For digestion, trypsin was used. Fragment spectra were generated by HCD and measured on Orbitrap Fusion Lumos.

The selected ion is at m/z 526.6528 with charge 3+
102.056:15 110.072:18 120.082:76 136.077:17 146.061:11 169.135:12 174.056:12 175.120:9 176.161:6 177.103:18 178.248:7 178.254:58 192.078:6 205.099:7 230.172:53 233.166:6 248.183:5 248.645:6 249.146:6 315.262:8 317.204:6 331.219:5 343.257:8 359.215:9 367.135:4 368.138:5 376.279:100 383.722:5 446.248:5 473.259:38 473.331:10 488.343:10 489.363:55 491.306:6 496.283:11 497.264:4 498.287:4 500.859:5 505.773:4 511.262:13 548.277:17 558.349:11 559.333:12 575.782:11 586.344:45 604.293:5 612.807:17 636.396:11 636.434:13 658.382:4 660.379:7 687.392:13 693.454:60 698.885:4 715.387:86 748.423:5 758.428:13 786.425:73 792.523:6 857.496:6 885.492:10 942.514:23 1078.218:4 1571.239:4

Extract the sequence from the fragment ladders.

A precursor at m/z 526.6528 with charge 3+ means a neutral mass of 1576.937 Da.

The y series goes from the C-terminus, and its starting value is water plus a proton (19.018):
y1 376.279: +357.261 = K(+229.16)
y2 489.363: +113.084 = L/I
y3 636.434: +147.071 = F
y4 693.454: +57.020 = G
y5 792.523: +99.069 = V
From the last y ion to the whole peptide (MH+): 785.42 = a gap of unknown composition

b ladder, starting at 1.007 for a proton, read from the N-terminus:
b1 359.215: +358.208 = E with the terminal +229.16
b2 473.259: +114.044 = N
b3 586.344: +113.085 = L/I
b4 715.387: +129.043 = E
b5 786.425: +71.038 = A
b6 885.492: +99.067 = V
b7 942.514: +57.022 = G
Interval from the last b ion to the full peptide (MH+ less H2O): 617.42 = a gap of unknown composition

Matched to (tmt)-ENLEAVGFIK(tmt), 1576.923 Da calc. The steps do not tell L from I, so the letters chosen there are not shown by the ladders.

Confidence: 0.99
Explained peaks: [(102.06, "imm E"), (120.08, "imm F"), (177.10, "GF-CO internal"), (205.10, "GF internal"), (230.17, "intact tag"), (331.22, "a1"), (359.22, "b1"), (376.28, "y1"), (473.26, "b2"), (489.36, "y2"), (558.35, "a3"), (586.34, "b3"), (636.43, "y3"), (687.39, "a4"), (693.45, "y4"), (715.39, "b4"), (758.43, "a5"), (786.43, "b5"), (792.52, "y5"), (857.50, "a6"), (885.49, "b6"), (942.51, "b7")]